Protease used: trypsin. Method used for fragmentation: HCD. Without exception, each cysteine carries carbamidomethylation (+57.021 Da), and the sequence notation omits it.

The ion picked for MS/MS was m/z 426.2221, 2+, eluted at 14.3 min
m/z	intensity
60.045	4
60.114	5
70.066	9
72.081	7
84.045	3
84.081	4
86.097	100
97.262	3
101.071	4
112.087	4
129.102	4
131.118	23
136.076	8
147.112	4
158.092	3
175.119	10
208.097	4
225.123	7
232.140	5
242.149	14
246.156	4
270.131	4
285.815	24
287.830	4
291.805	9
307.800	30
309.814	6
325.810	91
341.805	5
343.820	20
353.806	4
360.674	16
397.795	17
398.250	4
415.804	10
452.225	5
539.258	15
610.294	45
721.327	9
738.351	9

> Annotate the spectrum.
- y1+ +R, 175.119
- y2+ +G, 232.140
- y4+ +GY, 452.225
- y5+ +S, 539.258
- y5++, 270.131
- y6+ +A, 610.294
- y7+ +Q, 738.351
- b2+ +IQ, 242.149
- y1-NH3+, 158.092
- y7-NH3+, 721.327
- y7-H2O++, 360.674
- b2-NH3+, 225.123
- imm. S, 60.045
- imm. Q-NH3, 84.045
- imm. L/I, 86.097
- imm. Q, 101.071
- imm. R-NH3, 112.087
- imm. Y, 136.076

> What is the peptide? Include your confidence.
IQASGYGR
Probability: 0.99

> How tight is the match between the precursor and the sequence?
Theory gives m/z 426.2221; the error is then -0.1 ppm.

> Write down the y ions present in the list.
y1, y2, y4, y5, y6 and y7.

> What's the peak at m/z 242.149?
m/z 242.149 is b2+: the first 2 residues (IQ), charge 1+.